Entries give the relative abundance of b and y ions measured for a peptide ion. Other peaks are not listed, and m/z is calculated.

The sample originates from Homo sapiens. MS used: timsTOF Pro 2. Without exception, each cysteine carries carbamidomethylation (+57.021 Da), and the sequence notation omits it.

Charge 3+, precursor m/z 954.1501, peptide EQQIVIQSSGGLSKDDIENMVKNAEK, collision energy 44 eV
461.235	37	y4
499.251	46	b4
598.320	43	b5
839.462	66	b7
1011.494	100	y19++
1075.523	62	y20++
1132.065	46	y21++
1175.609	68	y10
1181.600	90	y22++
1302.171	59	y24++

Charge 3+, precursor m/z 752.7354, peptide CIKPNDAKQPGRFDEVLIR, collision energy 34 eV
402.217	48	b3
613.313	100	b5
629.398	50	y5
728.340	75	b6
764.933	83	y13++
927.995	86	y16++
928.460	55	b16++
992.042	55	y17++

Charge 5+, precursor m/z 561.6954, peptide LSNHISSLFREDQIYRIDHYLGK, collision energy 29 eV
204.134	60	y2
317.218	70	y3
452.225	44	b4
480.282	60	y4
565.309	72	b5
582.812	73	y9++
617.341	56	y5
639.354	69	y10++
652.341	100	b6
732.367	62	y6
764.381	52	b13++
845.452	46	y7

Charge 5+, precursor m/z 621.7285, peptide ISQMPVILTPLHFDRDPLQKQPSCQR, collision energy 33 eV
324.150	100	y5++
329.182	66	b3
557.275	88	b5
621.325	70	y10++
647.293	64	y5
656.344	55	b6
756.889	41	y12++
775.352	32	y6
903.447	49	y7
956.466	49	y15++
1031.505	61	y8
1061.534	32	y17++
1112.058	49	y18++
1168.600	50	y19++

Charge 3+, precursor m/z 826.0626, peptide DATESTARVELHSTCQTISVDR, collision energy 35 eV
288.119	56	b3
589.330	19	y5
690.378	42	y6
708.849	100	y12++
749.860	39	b14++
893.905	47	b16++
986.997	76	y17++
1000.971	74	b18++
1030.513	63	y18++
1173.575	6	b11

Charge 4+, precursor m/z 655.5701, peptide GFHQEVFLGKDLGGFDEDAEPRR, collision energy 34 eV
314.680	62	y5++
342.156	69	b3
428.273	59	y3
436.715	55	y7++
470.215	38	b4
494.228	49	y8++
567.762	67	y9++
596.273	70	y10++
599.257	40	b5
624.784	36	y11++
628.353	31	y5
629.814	34	b11++
681.326	100	y12++
686.356	46	b12++
698.326	36	b6
738.839	66	y13++
743.378	22	b14++
743.379	57	y6
802.887	48	y14++
831.398	50	y15++
845.394	40	b7
887.940	51	y16++
958.478	30	b8
961.474	78	y17++
996.460	38	b18++
1015.500	5	b9
1075.529	52	y19++
1096.500	51	b20++
1139.559	35	y20++
1248.560	31	y11

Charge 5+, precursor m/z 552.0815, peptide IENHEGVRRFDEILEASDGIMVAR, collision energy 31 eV
246.156	18	y2
345.224	24	y3
460.237	19	y9++
476.265	100	y4
589.349	14	y5
646.370	7	y6
677.337	25	b11++
741.858	13	b12++
761.397	18	y7
798.400	34	b13++
854.942	22	b14++
911.462	25	y16++
919.463	31	b15++
919.467	35	y9
954.982	16	b16++
989.512	21	y17++
998.498	14	b17++
1048.509	10	y10
1056.011	20	b18++
1084.522	35	b19++

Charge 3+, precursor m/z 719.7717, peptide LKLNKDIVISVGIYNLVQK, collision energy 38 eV
242.186	87	b2
355.270	48	b3
374.240	60	y3
382.719	81	y6++
462.797	68	b8++
487.324	56	y4
519.340	39	b9++
560.822	59	y10++
562.856	100	b10++
597.408	48	b5
601.367	73	y5
640.900	51	b12++
697.443	50	b13++
712.435	45	b6
764.430	34	y6
778.974	38	b14++
825.519	60	b7
877.514	50	y7
892.538	54	b16++
924.588	45	b8
934.536	94	y8
1033.604	46	y9
1037.672	12	b9
1120.636	36	y10
1124.704	45	b10
1223.772	18	b11
1233.720	39	y11
1280.794	27	b12
1332.789	19	y12

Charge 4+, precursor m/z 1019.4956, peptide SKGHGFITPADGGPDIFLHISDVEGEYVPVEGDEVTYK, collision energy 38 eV
411.224	52	y3
568.777	100	y10++
618.311	37	y11++
639.335	24	y5
699.843	34	y12++
754.362	18	y6
764.364	22	y13++
775.884	27	b16++
792.875	24	y14++
811.383	29	y7
828.436	28	b8
849.418	5	b17++
857.396	48	y15++
940.426	31	y8
974.489	21	b19++
1039.494	39	y9
1074.547	43	b21++
1111.553	11	b11
1132.061	29	b22++
1136.547	92	y10
1181.595	29	b23++
1225.596	21	b13
1235.615	26	y11
1246.116	44	b24++
1339.148	55	b26++
1398.679	22	y12
1420.680	44	b27++
1470.214	43	b28++
1527.721	15	y13